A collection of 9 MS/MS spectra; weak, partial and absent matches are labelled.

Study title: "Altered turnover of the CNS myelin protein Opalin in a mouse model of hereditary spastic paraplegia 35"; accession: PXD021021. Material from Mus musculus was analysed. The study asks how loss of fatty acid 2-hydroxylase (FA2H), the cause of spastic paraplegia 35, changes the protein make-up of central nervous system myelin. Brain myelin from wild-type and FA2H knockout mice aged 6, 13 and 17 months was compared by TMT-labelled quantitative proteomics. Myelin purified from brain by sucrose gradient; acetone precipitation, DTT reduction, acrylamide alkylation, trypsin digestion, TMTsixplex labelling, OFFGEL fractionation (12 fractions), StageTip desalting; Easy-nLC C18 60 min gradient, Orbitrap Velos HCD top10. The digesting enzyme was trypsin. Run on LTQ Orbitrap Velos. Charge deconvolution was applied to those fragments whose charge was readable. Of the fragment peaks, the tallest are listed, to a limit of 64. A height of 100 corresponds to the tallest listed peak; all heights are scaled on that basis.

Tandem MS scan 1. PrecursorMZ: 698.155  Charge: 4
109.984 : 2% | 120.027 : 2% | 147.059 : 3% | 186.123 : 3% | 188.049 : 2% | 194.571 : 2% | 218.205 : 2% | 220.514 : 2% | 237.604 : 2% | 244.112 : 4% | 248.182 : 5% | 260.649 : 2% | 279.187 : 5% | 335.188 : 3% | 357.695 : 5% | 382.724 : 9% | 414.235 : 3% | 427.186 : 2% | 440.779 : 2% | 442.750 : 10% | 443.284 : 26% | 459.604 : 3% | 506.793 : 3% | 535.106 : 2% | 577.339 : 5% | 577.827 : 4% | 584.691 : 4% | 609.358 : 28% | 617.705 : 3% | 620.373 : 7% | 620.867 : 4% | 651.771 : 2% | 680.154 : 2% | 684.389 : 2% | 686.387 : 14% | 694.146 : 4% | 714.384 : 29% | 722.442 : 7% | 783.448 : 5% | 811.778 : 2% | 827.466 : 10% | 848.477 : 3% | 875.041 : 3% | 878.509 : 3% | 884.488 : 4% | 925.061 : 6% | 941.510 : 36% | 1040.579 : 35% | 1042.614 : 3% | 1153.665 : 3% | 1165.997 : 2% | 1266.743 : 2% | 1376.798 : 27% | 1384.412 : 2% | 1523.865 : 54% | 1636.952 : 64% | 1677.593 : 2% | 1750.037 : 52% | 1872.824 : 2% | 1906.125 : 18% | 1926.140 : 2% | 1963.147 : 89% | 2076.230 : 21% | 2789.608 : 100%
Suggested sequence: unknown
Observed mass: 2788.591 Da

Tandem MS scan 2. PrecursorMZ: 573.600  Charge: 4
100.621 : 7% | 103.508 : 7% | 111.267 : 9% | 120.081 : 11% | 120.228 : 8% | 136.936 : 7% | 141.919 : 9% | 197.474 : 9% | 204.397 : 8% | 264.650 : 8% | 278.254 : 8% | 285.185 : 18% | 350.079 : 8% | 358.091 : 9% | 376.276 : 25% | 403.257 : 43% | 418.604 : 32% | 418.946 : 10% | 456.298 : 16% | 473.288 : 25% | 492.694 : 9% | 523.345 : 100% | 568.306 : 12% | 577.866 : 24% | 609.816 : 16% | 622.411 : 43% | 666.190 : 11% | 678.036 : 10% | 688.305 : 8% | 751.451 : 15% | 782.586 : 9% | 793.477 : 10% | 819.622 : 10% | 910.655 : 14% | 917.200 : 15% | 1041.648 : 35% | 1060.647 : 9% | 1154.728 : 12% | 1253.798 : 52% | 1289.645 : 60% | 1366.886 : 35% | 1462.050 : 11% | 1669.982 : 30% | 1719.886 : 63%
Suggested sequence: K(tmt)DPNK(tmt)LVLC(pam)EVFK(tmt)
Confidence: medium
Other candidates: (tmt)-KDPNK(tmt)LVLC(pam)EVFK(tmt) (very low)
Localization is not certain.
Species: Mus musculus
Observed mass: 2290.371 Da
Fragment annotation (top candidate): 120.081 imm F, 376.276 y1, 418.604 b7+++, 456.298 b8+++, 473.288 b2, 523.345 y2, 577.866 b6++, 622.411 y3, 751.451 y4, 1041.648 b5, 1154.728 b6, 1253.798 b7, 1366.886 b8, 1669.982 b10

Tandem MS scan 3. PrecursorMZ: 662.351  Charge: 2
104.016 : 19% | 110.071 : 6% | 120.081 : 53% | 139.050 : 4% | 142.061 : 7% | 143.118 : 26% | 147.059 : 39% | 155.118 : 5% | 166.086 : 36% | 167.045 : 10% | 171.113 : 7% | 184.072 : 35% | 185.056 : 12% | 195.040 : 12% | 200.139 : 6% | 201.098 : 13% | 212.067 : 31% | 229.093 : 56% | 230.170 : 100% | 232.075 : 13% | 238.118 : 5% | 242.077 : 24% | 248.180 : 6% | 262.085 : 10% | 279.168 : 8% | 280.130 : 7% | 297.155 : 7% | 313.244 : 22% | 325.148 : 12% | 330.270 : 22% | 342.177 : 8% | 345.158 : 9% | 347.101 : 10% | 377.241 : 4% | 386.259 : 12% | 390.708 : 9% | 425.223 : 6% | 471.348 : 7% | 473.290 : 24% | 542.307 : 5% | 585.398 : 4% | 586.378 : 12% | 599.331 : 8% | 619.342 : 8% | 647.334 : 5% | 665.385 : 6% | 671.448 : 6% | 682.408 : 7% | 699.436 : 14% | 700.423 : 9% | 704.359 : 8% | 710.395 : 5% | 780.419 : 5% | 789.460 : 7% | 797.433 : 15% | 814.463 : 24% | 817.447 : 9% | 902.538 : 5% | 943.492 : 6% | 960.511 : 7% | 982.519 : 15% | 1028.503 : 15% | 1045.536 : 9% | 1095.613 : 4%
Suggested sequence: NNLK(tmt)DC(pam)GLF
Confidence: high
Modifications: a TMT 6/10/11-plex tag on K4 and propionamide on C6
Chemical formula: C55[13C]4H95N14[15N]O17S
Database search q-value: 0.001
Observed mass: 1322.687 Da
Fragment annotation: 120.081 imm F, 166.086 y1, 201.098 a2, 212.067 b2-NH3, 229.093 b2, 230.170 whole tag, 279.168 y2, 325.148 b3-NH3, 342.177 b3, 345.158 int. C(pam)GL, 347.101 int. DC(pam)G, 586.378 int. LK(tmt)D, 682.408 b4-NH3, 699.436 b4, 700.423 int. NLK(tmt)D, 704.359 int. K(tmt)DC(pam)G, 797.433 b5-NH3, 814.463 b5, 982.519 y6, 1028.503 b7-NH3, 1045.536 b7, 1095.613 y7

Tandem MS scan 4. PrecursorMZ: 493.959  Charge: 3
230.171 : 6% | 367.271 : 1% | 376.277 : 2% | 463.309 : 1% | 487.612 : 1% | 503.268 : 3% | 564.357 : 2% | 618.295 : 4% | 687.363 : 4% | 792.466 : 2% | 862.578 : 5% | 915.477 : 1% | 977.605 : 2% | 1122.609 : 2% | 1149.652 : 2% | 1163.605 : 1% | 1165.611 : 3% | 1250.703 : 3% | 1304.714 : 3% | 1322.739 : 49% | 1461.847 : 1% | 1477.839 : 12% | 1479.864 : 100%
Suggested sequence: (tmt)-TGN(deam)DEK(tmt)K(tmt)
Confidence: fairly high
Modifications: a TMT 6/10/11-plex tag on the N-terminus, deamidation on N3, a TMT 6/10/11-plex tag on K6 and a TMT 6/10/11-plex tag on K7
Chemical formula: C55[13C]12H113N12[15N]3O21
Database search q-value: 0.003
Species: Mus musculus
Observed mass: 1478.855 Da
Fragment annotation: 230.171 whole tag, 367.271 y2++, 376.277 y1, 503.268 b3, 618.295 b4, 862.578 y3, 977.605 y4, 1149.652 y6, 1479.864 precursor

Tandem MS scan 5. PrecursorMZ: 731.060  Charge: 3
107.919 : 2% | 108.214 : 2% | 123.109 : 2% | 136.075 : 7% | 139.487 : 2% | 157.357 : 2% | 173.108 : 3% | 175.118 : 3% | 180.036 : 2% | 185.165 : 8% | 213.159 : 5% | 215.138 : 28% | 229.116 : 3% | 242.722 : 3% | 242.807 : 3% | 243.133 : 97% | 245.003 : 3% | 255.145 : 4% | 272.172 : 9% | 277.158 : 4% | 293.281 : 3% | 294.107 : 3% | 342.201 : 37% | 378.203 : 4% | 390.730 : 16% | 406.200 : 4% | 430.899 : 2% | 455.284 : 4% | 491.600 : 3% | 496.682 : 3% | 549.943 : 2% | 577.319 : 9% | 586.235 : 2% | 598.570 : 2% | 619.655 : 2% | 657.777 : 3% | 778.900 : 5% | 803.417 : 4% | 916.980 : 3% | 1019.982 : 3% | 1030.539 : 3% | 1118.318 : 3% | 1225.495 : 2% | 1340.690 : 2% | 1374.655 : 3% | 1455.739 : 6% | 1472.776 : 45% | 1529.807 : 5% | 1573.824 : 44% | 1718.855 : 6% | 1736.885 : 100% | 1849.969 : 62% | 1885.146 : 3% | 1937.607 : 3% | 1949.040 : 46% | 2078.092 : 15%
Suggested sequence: IEVLYTPTAMIRPEPAHPR
Confidence: high
Modifications: none
Chemical formula: C99H159N27O27S
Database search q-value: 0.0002
Species: Mus musculus
Observed mass: 2190.158 Da
Fragment annotation: 136.075 imm Y, 175.118 y1, 185.165 int. VL-CO, 213.159 int. VL, 215.138 a2, 229.116 int. EV, 243.133 b2, 255.145 y2-NH3, 272.172 y2, 342.201 b3, 378.203 int. LYT, 455.284 b4, 577.319 y5, 778.900 y14-NH3++, 803.417 y7, 916.980 y16-NH3++, 1030.539 y18-H2O++, 1455.739 y13-NH3, 1472.776 y13, 1573.824 y14, 1736.885 y15, 1849.969 y16, 1949.040 y17, 2078.092 y18

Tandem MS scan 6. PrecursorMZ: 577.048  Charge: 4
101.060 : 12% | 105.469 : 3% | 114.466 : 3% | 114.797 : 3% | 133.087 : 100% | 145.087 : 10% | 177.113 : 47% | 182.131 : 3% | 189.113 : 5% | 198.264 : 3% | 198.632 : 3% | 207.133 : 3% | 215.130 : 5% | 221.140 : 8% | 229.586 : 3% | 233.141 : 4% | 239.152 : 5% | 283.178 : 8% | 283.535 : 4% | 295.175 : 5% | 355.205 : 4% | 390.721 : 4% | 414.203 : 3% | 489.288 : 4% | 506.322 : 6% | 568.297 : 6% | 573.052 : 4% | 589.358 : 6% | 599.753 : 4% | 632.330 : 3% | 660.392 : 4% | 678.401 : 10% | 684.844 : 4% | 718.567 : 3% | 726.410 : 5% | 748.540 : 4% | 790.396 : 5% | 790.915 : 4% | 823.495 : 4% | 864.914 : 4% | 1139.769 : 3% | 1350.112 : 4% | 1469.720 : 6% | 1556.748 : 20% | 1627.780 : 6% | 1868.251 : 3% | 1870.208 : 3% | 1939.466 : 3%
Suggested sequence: (tmt)-YLATASTM(diox)DHARHGFLPR
Confidence: very low
Observed mass: 2304.163 Da
Fragment annotation: 295.175 y5++, 506.322 b2, 589.358 y5, 660.392 b4-H2O, 678.401 b4, 684.844 y11++, 726.410 y6, 790.396 b12++, 864.914 y15++, 1469.720 y12, 1556.748 y13, 1627.780 y14

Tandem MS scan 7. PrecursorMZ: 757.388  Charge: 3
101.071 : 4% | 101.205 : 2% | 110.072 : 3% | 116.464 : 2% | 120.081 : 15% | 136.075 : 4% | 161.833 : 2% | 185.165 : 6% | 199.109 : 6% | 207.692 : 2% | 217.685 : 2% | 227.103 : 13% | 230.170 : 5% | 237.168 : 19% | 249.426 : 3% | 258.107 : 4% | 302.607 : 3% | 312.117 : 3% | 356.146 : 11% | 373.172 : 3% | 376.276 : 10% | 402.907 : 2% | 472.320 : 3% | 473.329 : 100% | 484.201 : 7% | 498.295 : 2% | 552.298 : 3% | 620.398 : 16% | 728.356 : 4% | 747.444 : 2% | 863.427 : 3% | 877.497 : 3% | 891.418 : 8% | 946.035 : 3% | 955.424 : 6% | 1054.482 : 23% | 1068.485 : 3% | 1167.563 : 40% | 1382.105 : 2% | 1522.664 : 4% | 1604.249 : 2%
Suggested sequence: VLGFC(pam)HYYLPEEQFPK(tmt)
Confidence: high
Modifications: propionamide on C5 and a TMT 6/10/11-plex tag on K16
Chemical formula: C106[13C]4H157N22[15N]O27S
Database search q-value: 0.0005
Species: Mus musculus
Observed mass: 2269.142 Da
Fragment annotation: 101.071 imm Q, 110.072 imm H, 120.081 imm F, 136.075 imm Y, 185.165 a2, 199.109 int. PE-CO, 227.103 int. PE, 230.170 whole tag, 237.168 y2++, 258.107 int. EQ, 356.146 int. PEE, 376.276 y1, 473.329 y2, 484.201 int. PEEQ, 552.298 y7++, 620.398 y3, 728.356 b6, 863.427 a7, 877.497 y5, 891.418 b7, 1054.482 b8, 1167.563 b9

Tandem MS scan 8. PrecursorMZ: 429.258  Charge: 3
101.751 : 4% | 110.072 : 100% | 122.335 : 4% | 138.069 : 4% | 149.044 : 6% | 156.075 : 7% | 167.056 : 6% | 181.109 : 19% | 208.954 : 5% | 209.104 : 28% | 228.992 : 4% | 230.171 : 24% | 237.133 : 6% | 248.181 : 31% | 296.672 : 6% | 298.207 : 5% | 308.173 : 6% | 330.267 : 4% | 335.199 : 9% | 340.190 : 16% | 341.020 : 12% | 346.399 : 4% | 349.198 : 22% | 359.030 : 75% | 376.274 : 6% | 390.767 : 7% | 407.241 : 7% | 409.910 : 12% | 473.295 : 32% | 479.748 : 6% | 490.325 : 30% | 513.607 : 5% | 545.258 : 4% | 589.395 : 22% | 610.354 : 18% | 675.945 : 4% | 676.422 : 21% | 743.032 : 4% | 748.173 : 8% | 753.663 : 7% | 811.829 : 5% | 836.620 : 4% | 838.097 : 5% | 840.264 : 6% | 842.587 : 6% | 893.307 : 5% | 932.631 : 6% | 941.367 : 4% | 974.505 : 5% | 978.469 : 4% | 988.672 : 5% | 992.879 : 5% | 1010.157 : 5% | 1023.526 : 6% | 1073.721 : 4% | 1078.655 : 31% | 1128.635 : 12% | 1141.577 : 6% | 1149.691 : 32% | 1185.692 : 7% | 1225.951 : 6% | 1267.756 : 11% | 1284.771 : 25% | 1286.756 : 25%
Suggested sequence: K(tmt)DHSVNK(tmt)
Confidence: low
Other candidates: (tmt)-KDHSVNK(tmt) (very low)
Localization is not certain.
Observed mass: 1284.752 Da
Fragment annotation (top candidate): 110.072 imm H, 230.171 whole tag, 296.672 b3-H2O++, 330.267 a1, 340.190 b4-H2O++, 349.198 b4++, 376.274 y1, 407.241 y5++, 473.295 b2, 490.325 y2, 589.395 y3, 610.354 b3, 676.422 y4

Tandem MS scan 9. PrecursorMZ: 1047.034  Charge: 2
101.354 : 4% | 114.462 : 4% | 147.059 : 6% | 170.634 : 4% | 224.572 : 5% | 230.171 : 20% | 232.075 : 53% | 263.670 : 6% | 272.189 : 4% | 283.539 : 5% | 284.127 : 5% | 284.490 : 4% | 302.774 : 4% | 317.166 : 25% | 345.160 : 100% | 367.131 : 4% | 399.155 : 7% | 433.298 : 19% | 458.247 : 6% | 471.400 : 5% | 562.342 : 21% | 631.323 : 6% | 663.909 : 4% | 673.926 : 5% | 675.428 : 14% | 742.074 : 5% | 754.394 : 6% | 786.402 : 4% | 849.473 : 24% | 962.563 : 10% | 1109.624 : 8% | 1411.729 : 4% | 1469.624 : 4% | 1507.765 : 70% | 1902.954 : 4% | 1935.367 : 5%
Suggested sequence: C(pam)GIIQPGEDFLC(pam)LEGK(tmt)
Confidence: high
Modifications: propionamide on C1, propionamide on C12 and a TMT 6/10/11-plex tag on K16
Chemical formula: C89[13C]4H150N21[15N]O28S2
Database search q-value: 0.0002
Species: Mus musculus
Observed mass: 2092.053 Da
Fragment annotation: 147.059 a1, 230.171 whole tag, 232.075 b2, 284.127 int. PGE, 317.166 a3, 345.160 b3, 399.155 int. PGED, 433.298 y2, 458.247 b4, 562.342 y3, 675.428 y4, 754.394 y11++, 849.473 y5, 962.563 y6, 1109.624 y7, 1507.765 y11